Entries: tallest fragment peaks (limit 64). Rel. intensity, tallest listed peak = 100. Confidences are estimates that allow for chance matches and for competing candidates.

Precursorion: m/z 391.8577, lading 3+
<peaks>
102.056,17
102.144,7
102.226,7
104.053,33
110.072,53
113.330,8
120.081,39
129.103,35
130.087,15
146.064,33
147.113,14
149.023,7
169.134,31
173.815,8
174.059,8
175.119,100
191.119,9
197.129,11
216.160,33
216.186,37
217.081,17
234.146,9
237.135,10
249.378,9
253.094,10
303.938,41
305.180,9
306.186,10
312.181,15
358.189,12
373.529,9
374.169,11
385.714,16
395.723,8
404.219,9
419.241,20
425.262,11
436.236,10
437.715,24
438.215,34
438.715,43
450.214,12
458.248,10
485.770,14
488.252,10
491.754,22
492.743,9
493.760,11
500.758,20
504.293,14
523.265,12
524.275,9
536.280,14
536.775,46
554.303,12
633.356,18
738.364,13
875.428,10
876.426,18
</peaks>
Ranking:
1) (+42.01)-METHAHLHR [near certain, 99%]
Mods: acetylation on the N-terminus; Molecular formula: C49H76N18O14S; Theoretical neutral mass: 1172.5509 Da; Error: +0.3 ppm; Explained intensity: 32%; Cleavages seen: 7 of 8; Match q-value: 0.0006; Protein: Bifunctional UDP-N-acetylglucosamine 2-epimerase/N-acetylmannosamine kinase (Gne, Q3UW64)
Explained peaks: 175.119: y_1, 110.072: imm. H, 104.053: imm. M, 146.064: a_1, 491.754: y_8-H2O++, 500.758: y_8++, 633.356: y_5, 102.056: imm. E, 385.714: y_6++, 312.181: y_2, 425.262: y_3, 436.236: y_7++, 174.059: b_1

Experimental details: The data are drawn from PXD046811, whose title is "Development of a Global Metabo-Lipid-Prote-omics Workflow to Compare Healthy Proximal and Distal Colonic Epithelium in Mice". Source organism: Mus musculus. Sample details: genotype: wild type; health: healthy. enzyme=trypsin. Fragmentation by HCD; spectra measured on Q Exactive HF-X.